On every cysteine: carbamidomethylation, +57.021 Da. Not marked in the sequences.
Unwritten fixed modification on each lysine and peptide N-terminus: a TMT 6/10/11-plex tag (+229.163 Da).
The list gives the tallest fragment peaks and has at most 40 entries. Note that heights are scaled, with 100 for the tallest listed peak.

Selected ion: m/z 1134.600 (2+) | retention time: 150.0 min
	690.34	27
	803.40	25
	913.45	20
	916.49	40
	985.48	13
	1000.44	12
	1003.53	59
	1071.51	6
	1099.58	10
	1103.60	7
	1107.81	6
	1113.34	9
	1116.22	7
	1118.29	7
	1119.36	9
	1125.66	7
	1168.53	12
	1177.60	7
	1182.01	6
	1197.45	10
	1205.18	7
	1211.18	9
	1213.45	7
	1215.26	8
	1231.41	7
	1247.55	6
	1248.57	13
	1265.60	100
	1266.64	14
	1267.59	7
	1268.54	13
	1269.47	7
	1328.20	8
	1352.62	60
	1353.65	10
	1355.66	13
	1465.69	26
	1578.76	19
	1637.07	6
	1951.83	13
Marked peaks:
ion	m/z
b4	690.34
b5	803.40
y8	913.45
b6	916.49
b7-18	985.48
y9	1000.44
b7	1003.53
y10	1071.51
precursor-18^2+	1125.66
y11	1168.53
y12-18	1247.55
y12-17	1248.57
y12	1265.60
y12 iso1	1266.64
b10	1268.54
b10 iso1	1269.47
y13	1352.62
y13 iso1	1353.65
b11	1355.66
y14	1465.69
y15	1578.76
y18	1951.83
Sequence: SPFEIISPPASPPEMVGQR
Match probability: 0.99
Calculated mass: 2267.1823 Da; Share of listed intensity explained: 79%; Bonds covered: 9 of 18; Protein match: Microtubule-associated protein 1A (MAP1A, P78559); Residues: 1791-1809; Organism: Homo sapiens; Precursor neutral mass: 2267.185 Da; Order not shown by the fragments: P2-E4, P12-R19

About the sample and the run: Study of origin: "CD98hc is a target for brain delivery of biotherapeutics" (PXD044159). The sample is from Homo sapiens. The sample was digested using trypsin. Spectra from Orbitrap Fusion, fragmentation method CID. Fragment tolerance: 0.5 m/z.